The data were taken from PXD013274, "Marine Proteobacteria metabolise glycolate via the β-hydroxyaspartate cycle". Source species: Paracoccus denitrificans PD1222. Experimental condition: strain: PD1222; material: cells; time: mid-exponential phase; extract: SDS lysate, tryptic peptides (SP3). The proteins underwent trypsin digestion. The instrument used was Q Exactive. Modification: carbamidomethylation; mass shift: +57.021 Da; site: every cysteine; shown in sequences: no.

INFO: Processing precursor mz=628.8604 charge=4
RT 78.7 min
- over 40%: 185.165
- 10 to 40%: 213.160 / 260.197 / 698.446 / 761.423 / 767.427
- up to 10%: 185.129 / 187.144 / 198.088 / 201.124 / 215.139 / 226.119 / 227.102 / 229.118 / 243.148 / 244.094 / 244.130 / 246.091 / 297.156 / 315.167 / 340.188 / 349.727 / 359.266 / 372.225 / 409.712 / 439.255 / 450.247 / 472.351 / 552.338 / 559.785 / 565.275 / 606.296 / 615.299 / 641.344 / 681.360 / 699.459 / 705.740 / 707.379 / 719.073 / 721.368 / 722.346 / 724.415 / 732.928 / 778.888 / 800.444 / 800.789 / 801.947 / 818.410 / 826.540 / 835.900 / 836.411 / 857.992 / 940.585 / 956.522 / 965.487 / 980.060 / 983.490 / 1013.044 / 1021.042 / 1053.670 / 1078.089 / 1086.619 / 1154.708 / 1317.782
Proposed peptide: LVEGGVDKLHFYTLNKPELVLK
Assignment confidence: confident
Modified residues: none
Elemental formula: C118H190N28O32
Theoretical neutral mass: 2511.4101 Da
Intensity explained: 68%
Cleavages seen: 15 of 21
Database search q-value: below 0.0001
Protein's organism: Paracoccus denitrificans
Peaks accounted for: 185.165 = a2, 187.144 = internal TL-CO, 201.124 = internal VE-CO, 213.160 = b2, 215.139 = internal TL, 227.102 = internal PE, 229.118 = internal VE, 243.148 = internal NK, 244.094 = internal EGG, 244.130 = internal DK, 260.197 = y2, 340.188 = internal PEL, 349.727 = y6²⁺, 359.266 = y3, 439.255 = internal PELV, 472.351 = y4, 552.338 = internal PELVL, 698.446 = y6, 724.415 = y19³⁺, 732.928 = y12²⁺, 767.427 = y20³⁺, 800.444 = y21³⁺, 826.540 = y7, 857.992 = y14²⁺, 940.585 = y8, 956.522 = b17²⁺, 1021.042 = b18²⁺, 1053.670 = y9, 1154.708 = y10, 1317.782 = y11